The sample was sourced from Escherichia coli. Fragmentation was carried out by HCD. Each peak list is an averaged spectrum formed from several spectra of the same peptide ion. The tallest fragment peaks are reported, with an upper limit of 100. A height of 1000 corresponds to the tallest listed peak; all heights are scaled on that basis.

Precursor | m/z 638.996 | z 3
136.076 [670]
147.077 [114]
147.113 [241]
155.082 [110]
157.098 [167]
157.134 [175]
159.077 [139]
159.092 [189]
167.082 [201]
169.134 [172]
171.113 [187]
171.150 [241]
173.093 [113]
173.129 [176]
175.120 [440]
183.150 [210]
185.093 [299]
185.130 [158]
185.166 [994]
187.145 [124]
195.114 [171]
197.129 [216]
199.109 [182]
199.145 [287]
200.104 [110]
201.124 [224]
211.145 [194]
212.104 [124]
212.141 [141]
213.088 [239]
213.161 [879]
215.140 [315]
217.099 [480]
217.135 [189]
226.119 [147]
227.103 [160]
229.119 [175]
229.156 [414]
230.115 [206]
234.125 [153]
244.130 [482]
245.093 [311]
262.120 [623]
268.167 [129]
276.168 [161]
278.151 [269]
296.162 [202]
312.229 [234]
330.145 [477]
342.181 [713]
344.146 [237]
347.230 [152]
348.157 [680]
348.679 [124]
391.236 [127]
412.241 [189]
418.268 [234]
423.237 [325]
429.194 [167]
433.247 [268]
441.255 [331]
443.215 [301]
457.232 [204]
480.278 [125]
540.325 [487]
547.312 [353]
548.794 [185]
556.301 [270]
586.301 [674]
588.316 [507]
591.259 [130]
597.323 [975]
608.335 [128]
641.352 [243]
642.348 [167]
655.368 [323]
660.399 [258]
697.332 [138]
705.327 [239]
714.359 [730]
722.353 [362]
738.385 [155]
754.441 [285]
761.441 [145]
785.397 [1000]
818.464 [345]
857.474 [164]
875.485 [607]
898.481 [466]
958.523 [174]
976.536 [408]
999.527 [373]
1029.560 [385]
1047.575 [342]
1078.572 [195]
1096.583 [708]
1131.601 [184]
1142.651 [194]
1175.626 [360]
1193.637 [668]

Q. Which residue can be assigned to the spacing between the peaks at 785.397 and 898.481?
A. For a gap of 113.084, the match is leucine or isoleucine (L/I), with residue mass 113.084.

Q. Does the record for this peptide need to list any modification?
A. No, none.

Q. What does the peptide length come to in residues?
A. It contains 16 residues.

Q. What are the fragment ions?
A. imm(Y) at 136.076, y1 at 175.120, a2 at 234.125, b2-NH3 at 245.093, b2 at 262.120, y2 at 276.168, PPT-H2O internal at 278.151, PPT internal at 296.162, PSY-H2O internal at 330.145, PSY internal at 348.157, y5-H2O 2+ at 348.679, y3 at 423.237, PPTLA internal at 480.278, y9 2+ at 548.794, y4 at 586.301, y10-H2O 2+ at 588.316, b5-H2O at 591.259, y10 2+ at 597.323, PPTLAQ internal at 608.335, y5-NH3 at 697.332, b6-NH3 at 705.327, y5 at 714.359, b6 at 722.353, y6 at 785.397, y7 at 898.481, y8 at 999.527, y9-H2O at 1078.572, y9 at 1096.583, y10-H2O at 1175.626, y10 at 1193.637

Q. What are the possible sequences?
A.
#1 FNPSYLPPTLAQYFTR (confidence 99%)

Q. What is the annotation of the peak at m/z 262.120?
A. The ion b2 gives the peak at m/z 262.120; it corresponds to the first 2 residues (FN), charge 1+.

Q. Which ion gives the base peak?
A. m/z 785.397 = y6; the last 6 residues (AQYFTR), charge 1+.

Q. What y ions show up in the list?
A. y1, y2, y3, y4, y5, y6, y7, y8, y9 and y10.

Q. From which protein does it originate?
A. Endoglucanase (bcsZ, P37651), residues 178 to 193.